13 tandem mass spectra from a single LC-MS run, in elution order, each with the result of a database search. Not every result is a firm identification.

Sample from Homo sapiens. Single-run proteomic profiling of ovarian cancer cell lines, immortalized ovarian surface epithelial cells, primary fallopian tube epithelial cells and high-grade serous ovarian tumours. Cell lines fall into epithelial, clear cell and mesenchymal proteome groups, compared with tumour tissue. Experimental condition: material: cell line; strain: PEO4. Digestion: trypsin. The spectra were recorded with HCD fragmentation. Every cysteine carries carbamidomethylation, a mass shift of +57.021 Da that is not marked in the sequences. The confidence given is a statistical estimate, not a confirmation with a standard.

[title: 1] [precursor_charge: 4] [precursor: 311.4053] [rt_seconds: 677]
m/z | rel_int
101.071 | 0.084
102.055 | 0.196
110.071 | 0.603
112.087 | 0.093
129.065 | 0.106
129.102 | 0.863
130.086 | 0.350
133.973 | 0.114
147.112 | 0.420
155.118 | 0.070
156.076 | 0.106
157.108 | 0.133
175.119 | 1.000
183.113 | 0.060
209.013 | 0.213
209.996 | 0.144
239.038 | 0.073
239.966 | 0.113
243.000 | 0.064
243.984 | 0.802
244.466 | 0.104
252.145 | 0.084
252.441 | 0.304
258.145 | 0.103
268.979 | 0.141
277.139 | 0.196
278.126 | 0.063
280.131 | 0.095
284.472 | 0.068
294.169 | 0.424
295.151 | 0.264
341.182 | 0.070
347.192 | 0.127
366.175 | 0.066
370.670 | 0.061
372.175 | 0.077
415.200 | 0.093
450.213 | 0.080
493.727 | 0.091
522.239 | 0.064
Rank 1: KAGSGKN[+0.9840]DHAEK
Assignment confidence: 0.99
Theoretical neutral mass: 1241.6000 Da
Error: -6.4 ppm
Bond coverage: 6 of 11
Precursor neutral mass: 1241.592 Da
Peak labels:
| m/z | ion |
|---|---|
| 102.055 | immonium E |
| 110.071 | immonium H |
| 129.102 | y1-H2O |
| 130.086 | y1-NH3 |
| 147.112 | y1 |
| 183.113 | b2-NH3 |
| 258.145 | y2-H2O |
| 347.192 | y3 |
| 366.175 | b11+++ |
| 372.175 | y11+++ |
| 450.213 | y8++ |
| 493.727 | y9++ |
| 522.239 | y10++ |

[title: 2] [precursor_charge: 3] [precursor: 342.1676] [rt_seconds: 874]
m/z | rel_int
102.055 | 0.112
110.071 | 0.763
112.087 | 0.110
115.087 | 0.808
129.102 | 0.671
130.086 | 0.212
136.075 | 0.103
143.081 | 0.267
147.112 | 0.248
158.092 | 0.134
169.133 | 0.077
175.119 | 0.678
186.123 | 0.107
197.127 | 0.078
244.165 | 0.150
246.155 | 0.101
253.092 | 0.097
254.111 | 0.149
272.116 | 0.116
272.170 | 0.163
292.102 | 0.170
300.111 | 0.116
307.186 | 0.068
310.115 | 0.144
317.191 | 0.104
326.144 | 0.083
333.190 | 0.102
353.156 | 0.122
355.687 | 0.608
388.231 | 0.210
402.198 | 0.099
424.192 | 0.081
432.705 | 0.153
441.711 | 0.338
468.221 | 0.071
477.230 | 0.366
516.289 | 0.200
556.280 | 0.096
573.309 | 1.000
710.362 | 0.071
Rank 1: AAGDHGQAAAR
Assignment confidence: 0.99
Theoretical neutral mass: 1023.4846 Da
Error: -3.5 ppm
Bond coverage: 9 of 10
Precursor neutral mass: 1023.481 Da
Peak labels:
| m/z | ion |
|---|---|
| 110.071 | immonium H |
| 112.087 | immonium R-NH3 |
| 115.087 | a2 |
| 143.081 | b2 |
| 158.092 | y1-NH3 |
| 175.119 | y1 |
| 246.155 | y2 |
| 253.092 | int. DH |
| 310.115 | int. GDH |
| 317.191 | y3 |
| 355.687 | y7++ |
| 388.231 | y4 |
| 432.705 | y9-H2O++ |
| 441.711 | y9++ |
| 468.221 | y10-H2O++ |
| 477.230 | y10++ |
| 516.289 | y5 |
| 556.280 | y6-NH3 |
| 573.309 | y6 |
| 710.362 | y7 |

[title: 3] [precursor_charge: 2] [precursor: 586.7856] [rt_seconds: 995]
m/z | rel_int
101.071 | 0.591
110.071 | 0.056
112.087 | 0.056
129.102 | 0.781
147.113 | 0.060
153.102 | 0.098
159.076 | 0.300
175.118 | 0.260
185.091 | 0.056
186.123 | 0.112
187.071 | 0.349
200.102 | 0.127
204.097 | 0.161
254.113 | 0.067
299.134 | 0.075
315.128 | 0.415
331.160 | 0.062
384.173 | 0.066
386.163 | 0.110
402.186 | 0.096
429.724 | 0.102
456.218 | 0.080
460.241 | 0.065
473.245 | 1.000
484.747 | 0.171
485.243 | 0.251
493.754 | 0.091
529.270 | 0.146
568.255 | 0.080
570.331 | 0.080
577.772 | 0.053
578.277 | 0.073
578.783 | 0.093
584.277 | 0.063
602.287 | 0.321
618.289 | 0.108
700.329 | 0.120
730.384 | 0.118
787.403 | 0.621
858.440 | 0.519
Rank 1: DAQAGKEPGGSR
Assignment confidence: 0.99
Theoretical neutral mass: 1171.5582 Da
Error: -1.3 ppm
Bond coverage: 8 of 11
Precursor neutral mass: 1171.557 Da
Peak labels:
| m/z | ion |
|---|---|
| 101.071 | immonium Q |
| 112.087 | immonium R-NH3 |
| 159.076 | a2 |
| 175.118 | y1 |
| 186.123 | int. GK |
| 187.071 | b2 |
| 200.102 | int. AQ |
| 299.134 | int. PGGS |
| 315.128 | b3 |
| 386.163 | b4 |
| 429.724 | y9++ |
| 473.245 | y5 |
| 484.747 | y10-H2O++ |
| 485.243 | y10-NH3++ |
| 493.754 | y10++ |
| 529.270 | y11++ |
| 578.277 | precursor-NH3++ |
| 578.783 | precursor-NH3++ isotope |
| 584.277 | y6-H2O |
| 602.287 | y6 |
| 700.329 | b7 |
| 730.384 | y7 |
| 787.403 | y8 |
| 858.440 | y9 |

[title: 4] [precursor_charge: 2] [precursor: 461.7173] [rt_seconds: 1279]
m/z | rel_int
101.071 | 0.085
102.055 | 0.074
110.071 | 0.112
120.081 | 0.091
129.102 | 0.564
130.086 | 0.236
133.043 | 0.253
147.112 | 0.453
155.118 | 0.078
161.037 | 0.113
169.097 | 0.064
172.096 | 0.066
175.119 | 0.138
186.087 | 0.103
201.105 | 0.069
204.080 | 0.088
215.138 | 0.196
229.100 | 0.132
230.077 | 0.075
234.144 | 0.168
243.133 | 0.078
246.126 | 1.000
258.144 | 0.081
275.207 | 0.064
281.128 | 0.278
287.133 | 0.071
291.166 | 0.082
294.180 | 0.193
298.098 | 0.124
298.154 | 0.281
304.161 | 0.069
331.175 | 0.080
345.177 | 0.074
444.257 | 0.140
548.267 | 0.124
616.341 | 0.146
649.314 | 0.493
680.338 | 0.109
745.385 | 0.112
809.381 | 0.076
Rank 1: CITGQESK
Assignment confidence: 0.99
Theoretical neutral mass: 921.4226 Da
Error: -2.7 ppm
Bond coverage: 5 of 7
Precursor neutral mass: 921.420 Da
Peak labels:
| m/z | ion |
|---|---|
| 101.071 | immonium Q |
| 102.055 | immonium E |
| 129.102 | y1-H2O |
| 130.086 | y1-NH3 |
| 133.043 | a1 |
| 147.112 | y1 |
| 186.087 | int. GQ |
| 215.138 | int. IT |
| 234.144 | y2 |
| 246.126 | y4++ |
| 287.133 | int. TGQ |
| 345.177 | y3-H2O |
| 548.267 | y5 |
| 649.314 | y6 |

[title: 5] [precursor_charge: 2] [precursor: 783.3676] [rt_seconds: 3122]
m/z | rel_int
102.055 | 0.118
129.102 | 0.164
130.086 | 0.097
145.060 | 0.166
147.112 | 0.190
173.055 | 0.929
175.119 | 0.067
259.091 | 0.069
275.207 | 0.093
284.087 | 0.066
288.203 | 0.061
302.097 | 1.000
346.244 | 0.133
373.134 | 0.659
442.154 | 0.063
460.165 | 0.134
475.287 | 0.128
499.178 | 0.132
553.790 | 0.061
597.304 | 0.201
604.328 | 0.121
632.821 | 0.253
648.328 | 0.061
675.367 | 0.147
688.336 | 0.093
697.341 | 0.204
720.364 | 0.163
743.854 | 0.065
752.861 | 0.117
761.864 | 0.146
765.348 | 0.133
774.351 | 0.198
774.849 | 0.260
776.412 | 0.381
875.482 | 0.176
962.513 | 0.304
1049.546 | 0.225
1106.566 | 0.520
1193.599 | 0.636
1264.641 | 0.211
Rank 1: [+43.0058]-EEASGSSVTAEEAKK
Assignment confidence: 0.99
Theoretical neutral mass: 1564.7217 Da
Error: -0.6 ppm
Bond coverage: 14 of 14
Precursor neutral mass: 1564.721 Da
Peak labels:
| m/z | ion |
|---|---|
| 102.055 | immonium E |
| 129.102 | y1-H2O |
| 130.086 | y1-NH3 |
| 145.060 | a1 |
| 147.112 | y1 |
| 173.055 | b1 |
| 259.091 | int. EE |
| 275.207 | y2 |
| 284.087 | b2-H2O |
| 302.097 | b2 |
| 346.244 | y3 |
| 373.134 | b3 |
| 442.154 | b4-H2O |
| 460.165 | b4 |
| 475.287 | y4 |
| 499.178 | b5-H2O |
| 553.790 | y11++ |
| 597.304 | y12++ |
| 604.328 | y5 |
| 632.821 | y13++ |
| 675.367 | y6 |
| 688.336 | y14-H2O++ |
| 697.341 | y14++ |
| 774.849 | precursor-NH3++ |
| 776.412 | y7 |
| 875.482 | y8 |
| 962.513 | y9 |
| 1049.546 | y10 |
| 1106.566 | y11 |
| 1193.599 | y12 |
| 1264.641 | y13 |

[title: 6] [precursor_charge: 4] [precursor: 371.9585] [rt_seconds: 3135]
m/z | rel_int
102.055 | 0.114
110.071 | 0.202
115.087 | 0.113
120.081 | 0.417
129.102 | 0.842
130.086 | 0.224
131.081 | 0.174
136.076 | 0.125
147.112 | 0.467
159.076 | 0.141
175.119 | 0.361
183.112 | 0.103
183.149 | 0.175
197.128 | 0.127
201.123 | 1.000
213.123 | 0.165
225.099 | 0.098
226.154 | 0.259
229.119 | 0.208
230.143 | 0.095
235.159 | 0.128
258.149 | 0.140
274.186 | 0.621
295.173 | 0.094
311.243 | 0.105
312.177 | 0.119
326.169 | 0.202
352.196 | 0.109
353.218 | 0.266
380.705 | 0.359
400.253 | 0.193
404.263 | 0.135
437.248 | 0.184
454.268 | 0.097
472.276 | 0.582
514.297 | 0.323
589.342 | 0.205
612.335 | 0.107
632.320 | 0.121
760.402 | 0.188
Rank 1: GTKPIDLGNGQTRK
Assignment confidence: 0.99
Theoretical neutral mass: 1483.8107 Da
Error: -3.9 ppm
Bond coverage: 7 of 13
Precursor neutral mass: 1483.805 Da
Peak labels:
| m/z | ion |
|---|---|
| 129.102 | y1-H2O |
| 130.086 | y1-NH3 |
| 131.081 | a2 |
| 147.112 | y1 |
| 159.076 | b2 |
| 258.149 | y4-NH3++ |
| 295.173 | y5++ |
| 326.169 | int. PID |
| 352.196 | y6++ |
| 380.705 | y7++ |
| 404.263 | y3 |
| 437.248 | y8++ |
| 454.268 | int. KPID |
| 589.342 | y5 |
| 612.335 | b6 |
| 760.402 | y7 |

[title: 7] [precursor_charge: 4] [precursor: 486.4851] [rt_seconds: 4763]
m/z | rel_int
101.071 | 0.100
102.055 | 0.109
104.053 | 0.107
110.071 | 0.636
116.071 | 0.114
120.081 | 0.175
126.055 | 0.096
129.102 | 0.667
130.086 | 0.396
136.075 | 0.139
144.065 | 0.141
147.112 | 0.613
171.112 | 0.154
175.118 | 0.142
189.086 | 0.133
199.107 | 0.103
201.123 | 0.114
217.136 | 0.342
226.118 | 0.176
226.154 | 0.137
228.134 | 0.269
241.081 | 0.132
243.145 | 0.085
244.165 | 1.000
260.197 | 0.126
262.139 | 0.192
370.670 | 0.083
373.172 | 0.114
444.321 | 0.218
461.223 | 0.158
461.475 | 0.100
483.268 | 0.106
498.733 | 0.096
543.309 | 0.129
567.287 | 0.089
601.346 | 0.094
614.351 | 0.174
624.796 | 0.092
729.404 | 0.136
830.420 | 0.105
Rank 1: TPN[+0.9840]GPNIDKKEEDLEDK
Assignment confidence: 0.75
Not ruled out: TPNGPN[+0.9840]IDKKEEDLEDK - 0.15
Precursor neutral mass: 1941.911 Da
Peak labels (top candidate):
| m/z | ion |
|---|---|
| 102.055 | immonium E |
| 129.102 | y1-H2O |
| 130.086 | y1-NH3 |
| 147.112 | y1 |
| 171.112 | a2 |
| 199.107 | b2 |
| 262.139 | y2 |
| 373.172 | y3-H2O |
| 461.223 | b9-NH3++ |
| 567.287 | y9++ |
| 624.796 | y10++ |

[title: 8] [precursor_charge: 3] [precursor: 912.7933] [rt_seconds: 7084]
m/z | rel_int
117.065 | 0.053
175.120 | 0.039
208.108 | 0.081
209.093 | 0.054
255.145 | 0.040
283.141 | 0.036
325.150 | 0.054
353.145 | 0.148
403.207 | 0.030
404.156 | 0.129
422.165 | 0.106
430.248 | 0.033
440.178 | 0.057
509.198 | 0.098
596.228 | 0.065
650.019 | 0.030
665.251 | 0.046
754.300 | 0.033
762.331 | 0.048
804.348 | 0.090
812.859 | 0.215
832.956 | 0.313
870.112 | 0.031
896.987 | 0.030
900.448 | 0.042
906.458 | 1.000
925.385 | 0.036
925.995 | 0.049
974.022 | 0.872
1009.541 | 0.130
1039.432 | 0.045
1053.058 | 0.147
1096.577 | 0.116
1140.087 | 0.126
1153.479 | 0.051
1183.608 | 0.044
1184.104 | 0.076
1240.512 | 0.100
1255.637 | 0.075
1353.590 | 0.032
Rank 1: QPGSSSSSAPGQPSTGVARPTVSSGPVPR as its M+1 isotope
Assignment confidence: 0.90
Theoretical neutral mass: 2734.3634 Da
Bond coverage: 11 of 28
Precursor neutral mass: 2735.358 Da (M+1 peak)
Peak labels:
| m/z | ion |
|---|---|
| 175.120 | y1 |
| 208.108 | b2-H2O |
| 209.093 | b2-NH3 |
| 255.145 | a3 |
| 283.141 | b3 |
| 353.145 | b4-NH3 |
| 440.178 | b5-NH3 |
| 832.956 | y17++ |
| 896.987 | y18++ |
| 906.458 | precursor-H2O+++ |
| 974.022 | y20++ |
| 1009.541 | y21++ |
| 1053.058 | y22++ |
| 1096.577 | y23++ |
| 1140.087 | y24++ |
| 1183.608 | y25++ |
| 1184.104 | y25++ isotope |
| 1255.637 | y27++ |

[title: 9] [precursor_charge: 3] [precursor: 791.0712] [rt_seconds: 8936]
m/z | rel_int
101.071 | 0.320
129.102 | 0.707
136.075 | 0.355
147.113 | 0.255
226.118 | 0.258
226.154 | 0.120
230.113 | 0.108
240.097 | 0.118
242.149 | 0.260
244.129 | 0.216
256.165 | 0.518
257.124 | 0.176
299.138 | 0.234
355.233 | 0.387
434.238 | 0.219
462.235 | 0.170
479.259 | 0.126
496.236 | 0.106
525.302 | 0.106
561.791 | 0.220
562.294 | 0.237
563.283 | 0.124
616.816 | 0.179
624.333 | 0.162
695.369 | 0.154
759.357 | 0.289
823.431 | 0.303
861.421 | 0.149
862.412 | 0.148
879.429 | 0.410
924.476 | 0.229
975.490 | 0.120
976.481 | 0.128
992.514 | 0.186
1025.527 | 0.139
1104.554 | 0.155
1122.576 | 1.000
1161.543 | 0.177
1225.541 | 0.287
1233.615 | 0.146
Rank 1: QPGPVTNGQLQQPTTGAASGGYIK as its M+1 isotope
Assignment confidence: 0.90
Theoretical neutral mass: 2369.1975 Da
Bond coverage: 11 of 23
Precursor neutral mass: 2370.192 Da (M+1 peak)
Peak labels:
| m/z | ion |
|---|---|
| 101.071 | a1 |
| 129.102 | y1-H2O |
| 136.075 | immonium Y |
| 147.113 | y1 |
| 226.118 | b2 |
| 230.113 | int. TGA |
| 242.149 | int. QL |
| 257.124 | int. QQ |
| 462.235 | b5-NH3 |
| 479.259 | b5 |
| 561.791 | y12++ |
| 562.294 | b6-H2O |
| 563.283 | b6-NH3 |
| 616.816 | y13-H2O++ |
| 624.333 | y6 |
| 695.369 | y7 |
| 823.431 | y9 |
| 861.421 | b9-H2O |
| 879.429 | b9 |
| 924.476 | y10 |
| 975.490 | b10-NH3 |
| 992.514 | b10 |
| 1025.527 | y11 |
| 1122.576 | y12 |
| 1233.615 | y13-NH3 |

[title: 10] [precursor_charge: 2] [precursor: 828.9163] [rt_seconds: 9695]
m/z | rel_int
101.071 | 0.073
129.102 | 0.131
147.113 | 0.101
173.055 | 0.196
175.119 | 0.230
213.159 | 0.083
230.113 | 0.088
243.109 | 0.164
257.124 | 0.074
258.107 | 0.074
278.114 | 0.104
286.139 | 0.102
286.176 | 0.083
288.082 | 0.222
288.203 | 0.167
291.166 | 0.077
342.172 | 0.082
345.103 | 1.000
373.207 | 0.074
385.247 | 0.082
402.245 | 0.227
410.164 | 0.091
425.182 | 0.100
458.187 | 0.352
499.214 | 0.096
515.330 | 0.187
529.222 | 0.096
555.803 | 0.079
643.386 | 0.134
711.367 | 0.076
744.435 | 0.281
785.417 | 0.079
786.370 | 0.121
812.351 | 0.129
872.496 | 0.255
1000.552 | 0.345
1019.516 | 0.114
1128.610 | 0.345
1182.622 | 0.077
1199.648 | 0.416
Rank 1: [+43.0058]-EDGLAQQQTQLNLR
Assignment confidence: 0.99
Theoretical neutral mass: 1655.8227 Da
Error: -2.8 ppm
Bond coverage: 13 of 13
Precursor neutral mass: 1655.818 Da
Peak labels:
| m/z | ion |
|---|---|
| 101.071 | immonium Q |
| 173.055 | b1 |
| 175.119 | y1 |
| 230.113 | int. QT |
| 257.124 | int. QQ |
| 286.139 | int. DGL |
| 288.082 | b2 |
| 288.203 | y2 |
| 345.103 | b3 |
| 402.245 | y3 |
| 458.187 | b4 |
| 515.330 | y4 |
| 529.222 | b5 |
| 555.803 | y9-H2O++ |
| 643.386 | y5 |
| 744.435 | y6 |
| 872.496 | y7 |
| 1000.552 | y8 |
| 1128.610 | y9 |
| 1182.622 | y10-NH3 |
| 1199.648 | y10 |

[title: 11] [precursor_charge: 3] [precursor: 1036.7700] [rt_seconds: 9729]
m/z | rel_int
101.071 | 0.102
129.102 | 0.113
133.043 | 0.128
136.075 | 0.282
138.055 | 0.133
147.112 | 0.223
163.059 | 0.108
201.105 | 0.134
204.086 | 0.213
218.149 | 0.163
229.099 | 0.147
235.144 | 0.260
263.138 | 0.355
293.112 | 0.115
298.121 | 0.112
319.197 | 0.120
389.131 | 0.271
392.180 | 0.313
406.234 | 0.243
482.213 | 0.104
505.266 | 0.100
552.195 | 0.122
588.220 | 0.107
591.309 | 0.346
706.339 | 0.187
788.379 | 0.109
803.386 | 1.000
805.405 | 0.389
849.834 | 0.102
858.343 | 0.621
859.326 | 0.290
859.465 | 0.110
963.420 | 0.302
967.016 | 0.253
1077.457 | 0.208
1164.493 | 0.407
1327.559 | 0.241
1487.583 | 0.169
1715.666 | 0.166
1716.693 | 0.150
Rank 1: VYELSNVQEDSQPMCYSNCPDGQSTAK as its M+1 isotope
Assignment confidence: 0.90
Theoretical neutral mass: 3106.2954 Da
Bond coverage: 16 of 26
Precursor neutral mass: 3107.288 Da (M+1 peak)
Peak labels:
| m/z | ion |
|---|---|
| 101.071 | immonium Q |
| 129.102 | y1-H2O |
| 133.043 | immonium C(cam) |
| 136.075 | immonium Y |
| 147.112 | y1 |
| 201.105 | int. PM-CO |
| 218.149 | y2 |
| 229.099 | int. PM |
| 235.144 | a2 |
| 263.138 | b2 |
| 293.112 | int. YE |
| 319.197 | y3 |
| 389.131 | int. PMC |
| 392.180 | b3 |
| 482.213 | y9++ |
| 505.266 | b4 |
| 552.195 | int. PMCY |
| 591.309 | y6 |
| 706.339 | b6 |
| 788.379 | b7-NH3 |
| 803.386 | y8 |
| 805.405 | b7 |
| 849.834 | y15-NH3++ |
| 858.343 | y15++ |
| 963.420 | y9 |
| 1077.457 | y10 |
| 1164.493 | y11 |
| 1327.559 | y12 |
| 1487.583 | y13 |
| 1715.666 | y15 |

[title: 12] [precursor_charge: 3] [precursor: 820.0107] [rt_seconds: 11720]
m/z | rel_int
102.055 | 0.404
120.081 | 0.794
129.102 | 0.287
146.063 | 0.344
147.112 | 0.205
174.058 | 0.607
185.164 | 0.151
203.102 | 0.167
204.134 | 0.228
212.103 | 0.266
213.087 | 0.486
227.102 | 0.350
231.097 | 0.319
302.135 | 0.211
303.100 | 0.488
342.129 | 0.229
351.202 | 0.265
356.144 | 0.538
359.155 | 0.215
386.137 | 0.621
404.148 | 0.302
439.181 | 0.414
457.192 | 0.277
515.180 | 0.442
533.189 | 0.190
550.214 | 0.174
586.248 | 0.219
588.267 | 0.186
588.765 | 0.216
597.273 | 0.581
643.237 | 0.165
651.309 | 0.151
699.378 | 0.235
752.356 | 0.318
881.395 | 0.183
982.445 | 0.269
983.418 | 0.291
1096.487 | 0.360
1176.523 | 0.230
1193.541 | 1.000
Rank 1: [+43.0058]-METEQPEETFPNTETNGEFGK
Assignment confidence: 0.90
Theoretical neutral mass: 2457.0278 Da
Error: -7.1 ppm
Bond coverage: 9 of 20
Precursor neutral mass: 2457.010 Da
Peak labels:
| m/z | ion |
|---|---|
| 102.055 | immonium E |
| 120.081 | immonium F |
| 129.102 | y1-H2O |
| 147.112 | y1 |
| 204.134 | y2 |
| 351.202 | y3 |
| 356.144 | int. PEE |
| 359.155 | int. TEQ |
| 457.192 | int. PEET |
| 588.267 | y11-H2O++ |
| 588.765 | y11-NH3++ |
| 597.273 | y11++ |
| 651.309 | y6 |
| 752.356 | y7 |
| 881.395 | y8 |
| 982.445 | y9 |
| 1096.487 | y10 |
| 1176.523 | y11-NH3 |
| 1193.541 | y11 |

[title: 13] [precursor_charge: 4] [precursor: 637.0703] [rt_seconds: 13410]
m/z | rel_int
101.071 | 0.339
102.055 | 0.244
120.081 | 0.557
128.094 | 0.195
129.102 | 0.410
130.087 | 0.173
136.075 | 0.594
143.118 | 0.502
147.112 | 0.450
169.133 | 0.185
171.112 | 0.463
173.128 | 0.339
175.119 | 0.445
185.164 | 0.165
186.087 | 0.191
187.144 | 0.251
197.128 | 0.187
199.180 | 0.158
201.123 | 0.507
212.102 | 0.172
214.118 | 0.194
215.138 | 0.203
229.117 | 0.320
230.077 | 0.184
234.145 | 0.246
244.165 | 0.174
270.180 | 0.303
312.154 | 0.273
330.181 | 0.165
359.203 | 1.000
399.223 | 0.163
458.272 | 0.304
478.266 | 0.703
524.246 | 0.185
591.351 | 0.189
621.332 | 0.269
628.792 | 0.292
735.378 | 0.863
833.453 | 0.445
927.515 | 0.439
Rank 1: GLVEPVDVVDNADGTQTVNYVPSR as its M+1 isotope
Assignment confidence: 0.90
Theoretical neutral mass: 2543.2504 Da
Bond coverage: 8 of 23
Precursor neutral mass: 2544.252 Da (M+1 peak)
Peak labels:
| m/z | ion |
|---|---|
| 101.071 | immonium Q |
| 102.055 | immonium E |
| 136.075 | immonium Y |
| 143.118 | a2 |
| 169.133 | int. PV-CO |
| 171.112 | b2 |
| 173.128 | int. TV-CO |
| 175.119 | y1 |
| 186.087 | int. NA |
| 197.128 | int. PV |
| 201.123 | int. TV |
| 214.118 | int. VN |
| 229.117 | int. VE |
| 230.077 | int. DN |
| 270.180 | b3 |
| 312.154 | int. PVD |
| 359.203 | y3 |
| 399.223 | b4 |
| 458.272 | y4 |
| 478.266 | b5-H2O |
| 621.332 | y5 |
| 735.378 | y6 |